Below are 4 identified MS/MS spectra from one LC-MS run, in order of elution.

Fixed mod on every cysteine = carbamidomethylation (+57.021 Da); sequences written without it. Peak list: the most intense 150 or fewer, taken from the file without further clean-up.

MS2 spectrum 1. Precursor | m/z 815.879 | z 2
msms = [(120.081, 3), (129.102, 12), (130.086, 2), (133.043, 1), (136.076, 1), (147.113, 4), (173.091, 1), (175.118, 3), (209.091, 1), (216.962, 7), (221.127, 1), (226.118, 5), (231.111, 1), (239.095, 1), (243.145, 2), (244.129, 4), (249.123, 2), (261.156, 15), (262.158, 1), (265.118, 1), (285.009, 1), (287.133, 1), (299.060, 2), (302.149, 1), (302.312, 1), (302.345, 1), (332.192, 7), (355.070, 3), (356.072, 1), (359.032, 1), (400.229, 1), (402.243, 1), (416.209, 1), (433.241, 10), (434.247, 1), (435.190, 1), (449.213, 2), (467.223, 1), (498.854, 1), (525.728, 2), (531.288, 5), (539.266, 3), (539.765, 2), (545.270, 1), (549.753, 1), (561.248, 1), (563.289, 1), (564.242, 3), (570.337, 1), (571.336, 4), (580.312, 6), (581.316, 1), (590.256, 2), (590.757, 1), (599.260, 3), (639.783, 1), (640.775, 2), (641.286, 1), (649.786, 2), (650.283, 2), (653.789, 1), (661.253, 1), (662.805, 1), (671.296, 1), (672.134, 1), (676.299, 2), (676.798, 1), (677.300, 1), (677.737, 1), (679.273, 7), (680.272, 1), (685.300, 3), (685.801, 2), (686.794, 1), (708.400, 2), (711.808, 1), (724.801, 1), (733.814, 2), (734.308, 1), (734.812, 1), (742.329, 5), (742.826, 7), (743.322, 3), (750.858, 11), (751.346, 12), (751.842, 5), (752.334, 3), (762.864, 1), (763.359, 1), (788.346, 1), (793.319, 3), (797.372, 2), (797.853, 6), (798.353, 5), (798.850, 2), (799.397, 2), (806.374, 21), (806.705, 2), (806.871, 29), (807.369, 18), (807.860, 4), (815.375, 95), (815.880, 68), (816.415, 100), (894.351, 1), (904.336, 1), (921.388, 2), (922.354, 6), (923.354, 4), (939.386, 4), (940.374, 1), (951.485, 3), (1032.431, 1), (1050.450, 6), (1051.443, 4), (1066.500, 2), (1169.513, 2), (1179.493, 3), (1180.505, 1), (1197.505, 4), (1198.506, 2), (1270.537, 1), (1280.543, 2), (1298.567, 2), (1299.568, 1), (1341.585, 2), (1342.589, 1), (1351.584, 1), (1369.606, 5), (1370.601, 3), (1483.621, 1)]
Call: EYRDDNEKFTANK via the M+1 peak (99%)
Modified residues: none; Explained intensity: 65%; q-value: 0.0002; Residues whose order the peaks leave open: Y2-R3
Interpreted peaks:
120.081,imm F
129.102,y1-H2O+
130.086,y1-NH3+
136.076,imm Y
147.113,y1+
173.091,int TA
221.127,int FT-CO
231.111,int FT-H2O
243.145,y2-H2O+
244.129,y2-NH3+
249.123,int FT
261.156,y2+
262.158,y2+ 13C
265.118,a2+
287.133,int TAN
332.192,y3+
416.209,y4-NH3+
433.241,y4+
434.247,y4+ 13C
449.213,b3+
525.728,b8++
563.289,y5-NH3+
564.242,b4+
580.312,y5+
581.316,y5+ 13C
590.256,b9-H2O++
590.757,b9-H2O++ 13C
599.260,b9++
640.775,b10-H2O++
649.786,b10++
650.283,b10++ 13C
661.253,b5-H2O+
676.299,b11-H2O++
676.798,b11-H2O++ 13C
677.300,b11-H2O++ 13C2
679.273,b5+
680.272,b5+ 13C
685.300,b11++
685.801,b11++ 13C
708.400,y6+
733.814,b12-NH3++
742.329,b12++
742.826,b12++ 13C
743.322,b12++ 13C2
750.858,y12++
793.319,b6+
806.374,prec-H2O++
806.871,prec-NH3++
807.369,prec-NH3++ 13C
815.375,prec++
815.880,prec++ 13C
904.336,b7-H2O+
922.354,b7+
923.354,b7+ 13C
951.485,y8+
1032.431,b8-H2O+
1050.450,b8+
1066.500,y9+
1179.493,b9-H2O+
1180.505,b9-H2O+ 13C
1197.505,b9+
1198.506,b9+ 13C
1280.543,b10-H2O+
1298.567,b10+
1299.568,b10+ 13C
1351.584,b11-H2O+
1369.606,b11+
1370.601,b11+ 13C
1483.621,b12+

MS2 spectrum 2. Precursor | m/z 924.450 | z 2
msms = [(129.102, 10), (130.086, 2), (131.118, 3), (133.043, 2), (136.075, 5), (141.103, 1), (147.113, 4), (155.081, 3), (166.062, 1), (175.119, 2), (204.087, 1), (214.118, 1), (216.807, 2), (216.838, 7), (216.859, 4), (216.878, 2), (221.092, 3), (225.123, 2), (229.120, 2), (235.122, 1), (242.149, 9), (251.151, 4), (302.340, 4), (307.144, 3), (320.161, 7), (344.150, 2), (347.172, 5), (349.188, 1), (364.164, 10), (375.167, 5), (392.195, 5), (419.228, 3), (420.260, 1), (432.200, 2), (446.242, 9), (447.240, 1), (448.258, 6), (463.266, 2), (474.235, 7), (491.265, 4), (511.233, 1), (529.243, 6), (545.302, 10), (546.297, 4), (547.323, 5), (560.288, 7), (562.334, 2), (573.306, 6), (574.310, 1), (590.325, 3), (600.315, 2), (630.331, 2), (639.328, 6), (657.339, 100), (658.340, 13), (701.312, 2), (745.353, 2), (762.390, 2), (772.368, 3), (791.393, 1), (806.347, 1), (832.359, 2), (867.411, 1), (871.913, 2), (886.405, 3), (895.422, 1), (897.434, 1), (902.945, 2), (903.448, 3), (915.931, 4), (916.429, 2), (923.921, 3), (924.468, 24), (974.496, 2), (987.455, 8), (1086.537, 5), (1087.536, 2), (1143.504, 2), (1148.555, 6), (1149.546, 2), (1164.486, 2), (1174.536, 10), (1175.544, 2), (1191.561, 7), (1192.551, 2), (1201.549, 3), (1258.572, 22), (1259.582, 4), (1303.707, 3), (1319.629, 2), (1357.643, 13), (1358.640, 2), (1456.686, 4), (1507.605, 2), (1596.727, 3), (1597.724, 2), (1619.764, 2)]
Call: (+43.01)-KGYVVGDVTNDPPVGCK (90%)
Modified residues: carbamylation on the N-terminus; Explained intensity: 63%; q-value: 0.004; Residues whose order the peaks leave open: K1-G2, P13-V14
Interpreted peaks:
129.102,y1-H2O+
130.086,y1-NH3+
133.043,imm C(cam)
136.075,imm Y
147.113,y1+
221.092,int GY
307.144,y2+
320.161,int GYV
364.164,y3+
375.167,b3-NH3+
392.195,b3+
419.228,int GYVV
463.266,a4+
474.235,b4-NH3+
491.265,b4+
511.233,int PPVGC
560.288,y5+
562.334,a5+
573.306,b5-NH3+
574.310,b5-NH3+ 13C
590.325,b5+
630.331,b6-NH3+
657.339,y6+
658.340,y6+ 13C
745.353,b7-NH3+
762.390,b7+
772.368,y7+
886.405,y8+
915.931,prec-NH3++
916.429,prec-NH3++ 13C
987.455,y9+
1086.537,y10+
1087.536,y10+ 13C
1174.536,b11-NH3+
1175.544,b11-NH3+ 13C
1191.561,b11+
1201.549,y11+
1258.572,y12+
1259.582,y12+ 13C
1357.643,y13+
1358.640,y13+ 13C
1456.686,y14+
1619.764,y15+

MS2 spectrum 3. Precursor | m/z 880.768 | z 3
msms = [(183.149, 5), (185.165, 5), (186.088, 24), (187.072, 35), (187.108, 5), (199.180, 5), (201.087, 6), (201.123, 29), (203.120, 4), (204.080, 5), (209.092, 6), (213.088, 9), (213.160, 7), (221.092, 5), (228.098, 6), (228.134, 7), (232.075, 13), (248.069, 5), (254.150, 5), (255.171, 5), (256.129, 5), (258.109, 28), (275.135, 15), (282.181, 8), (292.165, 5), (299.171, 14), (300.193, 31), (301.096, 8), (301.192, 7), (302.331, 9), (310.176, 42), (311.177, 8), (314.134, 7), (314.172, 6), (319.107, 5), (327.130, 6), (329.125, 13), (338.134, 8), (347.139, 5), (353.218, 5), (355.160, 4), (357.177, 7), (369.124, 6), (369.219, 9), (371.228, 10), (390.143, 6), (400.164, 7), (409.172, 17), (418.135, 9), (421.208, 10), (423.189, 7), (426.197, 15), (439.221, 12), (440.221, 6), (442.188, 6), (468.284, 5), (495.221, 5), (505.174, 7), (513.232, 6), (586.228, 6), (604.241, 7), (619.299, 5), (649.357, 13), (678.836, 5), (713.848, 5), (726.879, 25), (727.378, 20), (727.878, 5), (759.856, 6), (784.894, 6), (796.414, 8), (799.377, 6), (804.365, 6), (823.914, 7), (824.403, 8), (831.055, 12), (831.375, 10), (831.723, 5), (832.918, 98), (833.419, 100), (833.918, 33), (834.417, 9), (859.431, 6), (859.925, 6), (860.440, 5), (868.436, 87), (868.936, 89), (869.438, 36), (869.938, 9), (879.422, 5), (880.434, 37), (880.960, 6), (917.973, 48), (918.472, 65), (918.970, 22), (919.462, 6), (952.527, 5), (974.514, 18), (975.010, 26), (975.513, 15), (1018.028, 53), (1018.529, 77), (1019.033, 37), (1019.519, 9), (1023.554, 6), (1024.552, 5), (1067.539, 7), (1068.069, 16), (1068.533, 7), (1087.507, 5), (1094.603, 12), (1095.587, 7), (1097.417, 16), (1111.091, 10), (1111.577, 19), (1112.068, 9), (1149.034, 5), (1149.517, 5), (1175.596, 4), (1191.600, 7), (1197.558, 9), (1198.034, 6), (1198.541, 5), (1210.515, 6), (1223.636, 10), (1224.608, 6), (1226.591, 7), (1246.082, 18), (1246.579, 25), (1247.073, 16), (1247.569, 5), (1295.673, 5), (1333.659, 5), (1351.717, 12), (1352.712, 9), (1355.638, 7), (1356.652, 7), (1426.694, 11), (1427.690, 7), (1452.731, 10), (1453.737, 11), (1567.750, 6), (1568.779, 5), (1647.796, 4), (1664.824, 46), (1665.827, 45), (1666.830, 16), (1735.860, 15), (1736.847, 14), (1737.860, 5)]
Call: GEACSVSLVAPDTGAEAARFPIEYK via the M+2 peak (99%)
Modified residues: only the fixed ones; Explained intensity: 70%; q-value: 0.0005; Residues whose order the peaks leave open: G1-E2, G14-A15, P21-I22, Y24-K25
Interpreted peaks:
185.165,int LV-CO
187.072,b2+
187.108,int SV
201.087,int EA
201.123,int SL
204.080,int AC-CO
213.088,int PD
213.160,int LV
232.075,int AC
248.069,int CS
258.109,b3+
282.181,int VSL-H2O
292.165,y2-H2O+
300.193,int VSL
301.096,int ACS-H2O
310.176,y2+
311.177,y2+ 13C
314.134,int PDT
319.107,int ACS
329.125,int CSV-H2O
347.139,int CSV
371.228,int SLVA
390.143,a4+
418.135,b4+
421.208,y3-H2O+
439.221,y3+
440.221,y3+ 13C
505.174,b5+
586.228,b6-H2O+
604.241,b6+
649.357,y5+
726.879,y13++
727.378,y13++ 13C
727.878,y13++ 13C2
796.414,y6+
804.365,b8+
823.914,y15-H2O++
824.403,y15-NH3++
832.918,y15++
833.419,y15++ 13C
833.918,y15++ 13C2
834.417,y15++ 13C3
859.431,y16-H2O++
859.925,y16-H2O++ 13C
868.436,y16++
868.936,y16++ 13C
869.438,y16++ 13C2
869.938,y16++ 13C3
917.973,y17++
918.472,y17++ 13C
918.970,y17++ 13C2
952.527,y7+
974.514,y18++
975.010,y18++ 13C
975.513,y18++ 13C2
1018.028,y19++
1018.529,y19++ 13C
1019.033,y19++ 13C2
1023.554,y8+
1024.552,y8+ 13C
1094.603,y9+
1111.091,y21++
1223.636,y10+
1226.591,y23++
1351.717,y12+
1352.712,y12+ 13C
1452.731,y13+
1453.737,y13+ 13C
1567.750,y14+
1647.796,y15-NH3+
1664.824,y15+
1665.827,y15+ 13C
1666.830,y15+ 13C2
1735.860,y16+

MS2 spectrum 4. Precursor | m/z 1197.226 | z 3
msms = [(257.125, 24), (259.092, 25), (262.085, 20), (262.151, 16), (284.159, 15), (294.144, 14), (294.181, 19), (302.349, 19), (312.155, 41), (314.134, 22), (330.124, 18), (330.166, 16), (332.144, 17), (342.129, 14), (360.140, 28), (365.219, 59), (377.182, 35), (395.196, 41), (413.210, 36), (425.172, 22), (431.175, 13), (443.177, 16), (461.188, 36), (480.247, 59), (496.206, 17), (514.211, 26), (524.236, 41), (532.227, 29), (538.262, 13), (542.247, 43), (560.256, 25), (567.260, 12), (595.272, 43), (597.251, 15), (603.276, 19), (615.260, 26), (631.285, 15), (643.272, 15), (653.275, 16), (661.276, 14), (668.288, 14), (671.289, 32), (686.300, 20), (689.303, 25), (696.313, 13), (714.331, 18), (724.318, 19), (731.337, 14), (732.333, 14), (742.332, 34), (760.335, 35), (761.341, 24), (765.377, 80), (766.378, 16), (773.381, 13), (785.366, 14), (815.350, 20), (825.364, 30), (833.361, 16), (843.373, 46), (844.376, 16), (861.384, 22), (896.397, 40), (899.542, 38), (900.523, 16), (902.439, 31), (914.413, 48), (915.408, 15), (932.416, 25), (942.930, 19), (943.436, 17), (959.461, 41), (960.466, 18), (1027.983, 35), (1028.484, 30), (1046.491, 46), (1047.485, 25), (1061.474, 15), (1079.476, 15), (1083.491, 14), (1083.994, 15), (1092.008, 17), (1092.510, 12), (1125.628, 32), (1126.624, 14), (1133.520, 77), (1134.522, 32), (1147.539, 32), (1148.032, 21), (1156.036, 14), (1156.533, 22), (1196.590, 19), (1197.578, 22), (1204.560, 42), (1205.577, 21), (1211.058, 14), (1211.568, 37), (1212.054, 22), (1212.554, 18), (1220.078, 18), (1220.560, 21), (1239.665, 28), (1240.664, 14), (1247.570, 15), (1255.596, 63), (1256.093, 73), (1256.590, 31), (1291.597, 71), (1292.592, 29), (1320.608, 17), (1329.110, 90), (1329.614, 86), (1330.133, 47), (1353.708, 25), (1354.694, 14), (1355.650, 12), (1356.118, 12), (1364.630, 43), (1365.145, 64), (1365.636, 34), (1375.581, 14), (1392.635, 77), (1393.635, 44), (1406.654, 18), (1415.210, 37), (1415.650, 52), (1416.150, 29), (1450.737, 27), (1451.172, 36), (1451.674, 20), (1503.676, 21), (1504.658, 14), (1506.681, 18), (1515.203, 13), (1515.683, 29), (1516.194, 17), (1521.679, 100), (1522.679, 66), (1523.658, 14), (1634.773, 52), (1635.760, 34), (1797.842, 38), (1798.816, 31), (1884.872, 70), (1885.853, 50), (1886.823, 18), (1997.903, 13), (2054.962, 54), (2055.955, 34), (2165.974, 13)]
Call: EVTTEEATAFAQQQGLSYIETSASSGHGIDDAFK via the M+1 peak (99%)
Modified residues: none; Explained intensity: 64%; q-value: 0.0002; Residues whose order the peaks leave open: E1-T3, T4-E5, G15-L16, G28-I29, F33-K34
Interpreted peaks:
257.125,int QQ
259.092,int EE
294.181,y2+
312.155,b3-H2O+
314.134,int TTE-H2O
330.166,b3+
332.144,int TTE
342.129,int TEE-H2O
360.140,int TEE
365.219,y3+
413.210,b4-H2O+
431.175,int TEEA
461.188,int TTEE
480.247,y4+
542.247,b5-H2O+
560.256,b5+
567.260,y11++
595.272,y5+
671.289,b6-H2O+
689.303,b6+
742.332,b7-H2O+
760.335,b7+
761.341,b7+ 13C
765.377,y7+
766.378,y7+ 13C
843.373,b8-H2O+
844.376,b8-H2O+ 13C
861.384,b8+
902.439,y8+
914.413,b9-H2O+
915.408,b9-H2O+ 13C
932.416,b9+
942.930,y18++
943.436,y18++ 13C
959.461,y9+
960.466,y9+ 13C
1027.983,y20++
1028.484,y20++ 13C
1046.491,y10+
1047.485,y10+ 13C
1061.474,b10-H2O+
1079.476,b10+
1083.491,y21-NH3++
1083.994,y21-NH3++ 13C
1092.008,y21++
1092.510,y21++ 13C
1133.520,y11+
1134.522,y11+ 13C
1147.539,y22-NH3++
1148.032,y22-NH3++ 13C
1156.036,y22++
1156.533,y22++ 13C
1204.560,y12+
1211.058,y23-H2O++
1211.568,y23-NH3++
1220.078,y23++
1255.596,y24++
1256.093,y24++ 13C
1256.590,y24++ 13C2
1291.597,y13+
1292.592,y13+ 13C
1320.608,y25-NH3++
1329.110,y25++
1329.614,y25++ 13C
1355.650,y26-H2O++
1356.118,y26-NH3++
1364.630,y26++
1392.635,y14+
1393.635,y14+ 13C
1406.654,b13+
1503.676,y15-H2O+
1504.658,y15-NH3+
1506.681,y29-NH3++
1515.203,y29++
1521.679,y15+
1522.679,y15+ 13C
1634.773,y16+
1797.842,y17+
1884.872,y18+
2054.962,y20+
2055.955,y20+ 13C
2165.974,y21-NH3+

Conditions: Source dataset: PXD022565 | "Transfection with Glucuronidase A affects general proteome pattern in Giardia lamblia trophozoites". The sample originates from Giardia duodenalis assemblage B. Experimental condition: strain: WBC6; material: trophozoites; genotype: wild type (untransfected); medium: modified TYI-S-33. Protein digestion was performed with trypsin. Tandem mass spectra were obtained on Q Exactive HF by means of HCD fragmentation.